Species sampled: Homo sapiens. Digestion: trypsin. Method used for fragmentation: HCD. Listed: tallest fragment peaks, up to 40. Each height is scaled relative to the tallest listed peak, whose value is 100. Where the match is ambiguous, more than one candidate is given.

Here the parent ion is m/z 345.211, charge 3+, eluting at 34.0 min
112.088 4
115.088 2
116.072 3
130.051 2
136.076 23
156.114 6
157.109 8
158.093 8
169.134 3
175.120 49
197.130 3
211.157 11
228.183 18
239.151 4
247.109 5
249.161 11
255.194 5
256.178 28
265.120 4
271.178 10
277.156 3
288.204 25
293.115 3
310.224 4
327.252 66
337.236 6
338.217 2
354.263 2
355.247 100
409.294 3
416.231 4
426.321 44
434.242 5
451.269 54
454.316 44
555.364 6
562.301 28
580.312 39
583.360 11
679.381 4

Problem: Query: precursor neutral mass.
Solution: The neutral mass is 1032.611 Da, from (m/z − 1.00728) × 3.

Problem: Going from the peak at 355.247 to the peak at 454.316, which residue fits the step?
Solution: The gap comes to 99.069. The residue that fits is valine (V), residue mass 99.068.

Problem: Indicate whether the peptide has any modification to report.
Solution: Modifications to report: none.

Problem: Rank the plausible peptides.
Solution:
- RVVVEYLR, 99%

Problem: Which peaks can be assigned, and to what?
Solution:
- y1, 175.120
- y2, 288.204
- y3, 451.269
- y4, 580.312
- y5, 679.381
- b2, 256.178
- b3, 355.247
- b4, 454.316
- b5, 583.360
- y1-H2O, 157.109
- y1-NH3, 158.093
- y2-NH3, 271.178
- y3-NH3, 434.242
- y4-H2O, 562.301
- b2-NH3, 239.151
- b3-H2O, 337.236
- b3-NH3, 338.217
- a2, 228.183
- a3, 327.252
- a4, 426.321
- a5, 555.364
- internal YL-CO, 249.161
- internal EY-CO, 265.120
- internal YL, 277.156
- internal EY, 293.115
- imm(R-NH3), 112.088
- imm(Y), 136.076

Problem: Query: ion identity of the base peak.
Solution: m/z 355.247 is due to b3, that is, the first 3 residues (RVV), charge 1+.

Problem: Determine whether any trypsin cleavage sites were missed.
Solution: 1: after R1.

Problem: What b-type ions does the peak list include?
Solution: b2, b3, b4 and b5.